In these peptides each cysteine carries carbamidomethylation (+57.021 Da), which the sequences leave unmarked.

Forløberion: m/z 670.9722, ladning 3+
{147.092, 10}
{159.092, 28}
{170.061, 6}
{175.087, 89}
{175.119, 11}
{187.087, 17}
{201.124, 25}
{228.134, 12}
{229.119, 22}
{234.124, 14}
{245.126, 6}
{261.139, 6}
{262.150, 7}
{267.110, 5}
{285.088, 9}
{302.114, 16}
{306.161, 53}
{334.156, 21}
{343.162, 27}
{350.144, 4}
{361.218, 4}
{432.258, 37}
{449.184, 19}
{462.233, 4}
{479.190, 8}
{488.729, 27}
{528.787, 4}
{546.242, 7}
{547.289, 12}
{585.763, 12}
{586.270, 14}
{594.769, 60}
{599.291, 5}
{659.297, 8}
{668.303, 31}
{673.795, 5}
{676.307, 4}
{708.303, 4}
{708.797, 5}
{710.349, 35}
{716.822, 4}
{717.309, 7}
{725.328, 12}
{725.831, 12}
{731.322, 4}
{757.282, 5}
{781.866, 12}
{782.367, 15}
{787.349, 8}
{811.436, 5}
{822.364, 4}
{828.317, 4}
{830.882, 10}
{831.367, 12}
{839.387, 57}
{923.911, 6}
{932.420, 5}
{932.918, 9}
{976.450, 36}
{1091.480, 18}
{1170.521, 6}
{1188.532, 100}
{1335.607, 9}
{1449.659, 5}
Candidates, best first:
  FWDLNFPDHEYDAVSR - confident, 99%
PTMs: none
Chemical formula: C93H123N23O28
Precursor error: +2.0 ppm
Protein match: End binding 1 protein (FUG_LOCUS103818, A0A1B0P444)
Location: 101-116
Organism: Gibberella zeae
Measured neutral mass: 2009.895 Da
Order taken from the database: none
Assigned peaks:
m/z 175.12: y1
m/z 262.15: y2
m/z 361.22: y3
m/z 432.26: y4
m/z 547.29: y5
m/z 710.35: y6
m/z 839.39: y7
m/z 976.45: y8
m/z 488.73: y8^2
m/z 1091.48: y9
m/z 546.24: y9^2
m/z 1188.53: y10
m/z 594.77: y10^2
m/z 1335.61: y11
m/z 668.30: y11^2
m/z 725.33: y12^2
m/z 781.87: y13^2
m/z 932.42: y15^2
m/z 334.16: b2
m/z 449.18: b3
m/z 676.31: b5
m/z 245.13: y2-NH3
m/z 822.36: y7-NH3
m/z 1170.52: y10-H2O
m/z 585.76: y10-H2O^2
m/z 659.30: y11-H2O^2
m/z 923.91: y15-NH3^2
m/z 306.16: a2
m/z 201.12: internal DL-CO
m/z 228.13: internal LN
m/z 229.12: internal DL
m/z 267.11: internal HE
m/z 302.11: internal WD
m/z 343.16: internal DLN
m/z 350.14: internal PDH
m/z 479.19: internal PDHE
m/z 757.28: internal PDHEYD
m/z 159.09: Imm-W
m/z 586.27: y10-H2O^2 M+1
m/z 725.83: y12^2 M+1
m/z 782.37: y13^2 M+1
m/z 932.92: y15^2 M+1

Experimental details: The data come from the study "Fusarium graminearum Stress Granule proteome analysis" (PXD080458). The sample was taken from Fusarium graminearum. Experimental condition: extract: stress granule-enriched fraction. The proteins were cleaved with trypsin. MS used: Q Exactive.